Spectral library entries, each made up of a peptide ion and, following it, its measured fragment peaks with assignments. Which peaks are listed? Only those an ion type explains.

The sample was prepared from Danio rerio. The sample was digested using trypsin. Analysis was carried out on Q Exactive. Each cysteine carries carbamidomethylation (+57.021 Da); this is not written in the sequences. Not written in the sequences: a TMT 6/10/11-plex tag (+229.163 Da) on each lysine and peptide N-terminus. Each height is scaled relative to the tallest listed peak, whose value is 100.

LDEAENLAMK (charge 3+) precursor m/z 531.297
102.056 24 E immonium
104.053 6 M immonium
230.170 100 tag ion
315.260 14 a1
343.255 21 b1
359.250 4 y1-NH3
376.276 92 y1
458.281 54 b2
507.317 74 y2
559.330 18 a3
578.353 49 y3
587.324 72 b3
630.367 12 a4
640.351 4 b4-H2O
658.362 58 b4
691.438 5 y4
759.409 20 a5
787.404 63 b5
873.450 12 a6
901.447 43 b6
Estimated probability: 99%

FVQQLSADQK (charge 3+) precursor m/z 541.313
101.072 16 Q immonium
120.081 17 F immonium
230.170 100 tag ion
349.244 10 a1
376.276 59 y1
377.239 48 b1
448.313 16 a2
476.307 63 b2
486.327 4 y2-H2O
487.307 18 y2-NH3
504.335 26 y2
576.372 6 a3
604.365 46 b3
619.362 15 y3
690.400 6 y4
704.430 6 a4
732.425 28 b4
777.430 22 y5
Estimated probability: 99%

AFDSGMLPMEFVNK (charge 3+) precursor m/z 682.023
120.081 13 F immonium
230.171 100 tag ion
376.275 26 y1
490.320 54 y2
650.335 24 b4
707.353 99 b5
736.452 19 y4
838.397 68 b6
951.479 28 b7
Estimated probability: 99%